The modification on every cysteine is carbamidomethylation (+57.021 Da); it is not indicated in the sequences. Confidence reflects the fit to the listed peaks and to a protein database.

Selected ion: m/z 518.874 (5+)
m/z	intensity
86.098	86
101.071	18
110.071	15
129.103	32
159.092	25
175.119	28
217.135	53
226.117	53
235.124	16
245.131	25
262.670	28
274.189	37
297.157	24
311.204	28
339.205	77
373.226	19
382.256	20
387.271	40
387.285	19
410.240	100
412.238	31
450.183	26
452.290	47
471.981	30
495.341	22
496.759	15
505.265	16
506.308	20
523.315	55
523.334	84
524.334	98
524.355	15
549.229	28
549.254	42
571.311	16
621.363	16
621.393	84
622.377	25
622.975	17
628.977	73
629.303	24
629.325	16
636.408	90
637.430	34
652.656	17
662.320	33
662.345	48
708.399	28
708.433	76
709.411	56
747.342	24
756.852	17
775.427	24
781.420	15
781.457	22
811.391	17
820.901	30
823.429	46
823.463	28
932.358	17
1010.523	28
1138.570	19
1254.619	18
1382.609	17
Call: APQLLIAPFKEEDEWDSPHIVR - high, 99%
Chemical formula: C119H180N30O35
Calculated monoisotopic mass: 2589.3227 Da
Matched intensity: 46%
Bonds covered: 13 of 21
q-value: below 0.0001
Source protein: Prolyl 4-hydroxylase subunit alpha-2 (P4HA2, O15460)
Location: 319-340
Species: Homo sapiens
Annotation:
86.10 imm(L/I)
101.07 imm(Q)
110.07 imm(H)
159.09 imm(W)
175.12 y1
262.67 y4++
274.19 y2
297.16 b3
339.21 int(PQL)
373.23 int(PFK)
387.27 y3
410.24 b4
452.29 int(PQLL)
496.76 y8-NH3++
505.27 y8++
523.32 b5
524.33 y4
621.39 y5
636.41 b6
747.34 y12-H2O++
811.39 y13-H2O++
823.43 y7
1138.57 y9
1382.61 y11

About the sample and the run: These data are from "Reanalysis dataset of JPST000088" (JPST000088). Species: Homo sapiens. Cleavage enzyme: trypsin. Spectrometer: TripleTOF 5600.